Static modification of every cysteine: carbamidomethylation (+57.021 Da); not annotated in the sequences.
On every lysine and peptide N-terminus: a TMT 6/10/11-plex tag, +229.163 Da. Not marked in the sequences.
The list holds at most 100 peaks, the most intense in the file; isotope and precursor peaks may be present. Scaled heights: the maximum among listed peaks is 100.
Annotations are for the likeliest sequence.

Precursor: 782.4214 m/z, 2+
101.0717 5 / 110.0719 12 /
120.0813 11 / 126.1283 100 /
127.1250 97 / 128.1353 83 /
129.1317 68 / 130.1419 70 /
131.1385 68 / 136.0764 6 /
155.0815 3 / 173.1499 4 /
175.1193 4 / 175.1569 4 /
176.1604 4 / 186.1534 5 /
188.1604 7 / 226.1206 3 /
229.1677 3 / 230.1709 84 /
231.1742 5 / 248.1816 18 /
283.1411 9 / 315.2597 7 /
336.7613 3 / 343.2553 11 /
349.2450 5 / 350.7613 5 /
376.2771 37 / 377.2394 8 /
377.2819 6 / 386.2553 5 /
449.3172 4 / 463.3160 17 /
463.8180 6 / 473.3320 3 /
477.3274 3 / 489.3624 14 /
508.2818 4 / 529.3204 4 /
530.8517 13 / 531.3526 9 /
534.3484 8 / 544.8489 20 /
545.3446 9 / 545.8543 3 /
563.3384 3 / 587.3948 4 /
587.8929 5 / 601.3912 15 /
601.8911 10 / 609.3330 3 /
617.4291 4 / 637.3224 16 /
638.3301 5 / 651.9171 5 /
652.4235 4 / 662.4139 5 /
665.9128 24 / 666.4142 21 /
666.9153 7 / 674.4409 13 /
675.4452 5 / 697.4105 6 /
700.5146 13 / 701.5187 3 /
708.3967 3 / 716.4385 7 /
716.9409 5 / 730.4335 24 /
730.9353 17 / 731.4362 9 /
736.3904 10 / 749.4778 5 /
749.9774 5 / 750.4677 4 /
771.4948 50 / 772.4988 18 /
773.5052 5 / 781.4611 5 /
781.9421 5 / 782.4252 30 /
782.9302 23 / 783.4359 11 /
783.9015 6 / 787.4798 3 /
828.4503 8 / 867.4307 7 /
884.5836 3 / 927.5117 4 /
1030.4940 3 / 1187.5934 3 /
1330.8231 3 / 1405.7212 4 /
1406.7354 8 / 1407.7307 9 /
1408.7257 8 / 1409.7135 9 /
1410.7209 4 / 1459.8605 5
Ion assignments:
  126.1283 reporter ion
  127.1250 reporter ion
  230.1709 whole tag
  128.1353 reporter ion
  130.1419 reporter ion
  131.1385 reporter ion
  129.1317 reporter ion
  376.2771 y1
  782.4252 precursor^2
  782.9302 precursor^2 13C
  637.3224 b3
  783.4359 precursor^2 13C2
  120.0813 imm. F
  736.3904 b4
  828.4503 y5
  377.2394 b1
  534.3484 y3
  867.4307 b5
  697.4105 y4
  377.2819 y1 13C
  136.0764 imm. Y
  231.1742 whole tag 13C
  349.2450 a1
  638.3301 b3 13C
  508.2818 b2
  927.5117 y6
  1030.4940 b6
  1187.5934 y8
  708.3967 a4
  477.3274 y2
  609.3330 a3
Match: FMEVMYGTK
Match probability: 99%
Other candidates: none
Mods: only the fixed ones | Calculated monoisotopic mass: 1562.8243 Da | Precursor error: +2.6 ppm | Intensity explained: 58% | Bond coverage: 8 of 8 | Taxon: Homo sapiens | Precursor neutral mass: 1562.828 Da

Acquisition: The origin of the sample is Homo sapiens. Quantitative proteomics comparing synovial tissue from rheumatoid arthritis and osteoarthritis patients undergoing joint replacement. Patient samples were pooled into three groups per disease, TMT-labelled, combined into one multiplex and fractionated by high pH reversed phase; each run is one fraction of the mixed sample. Conditions of this sample: run type: fraction series; material: synovial tissue; mixed groups: rheumatoid arthritis pools and osteoarthritis pools; extract: high pH reversed-phase peptide fraction. The protein sample was treated with trypsin for digestion. Instrument = Q Exactive; fragmentation = HCD.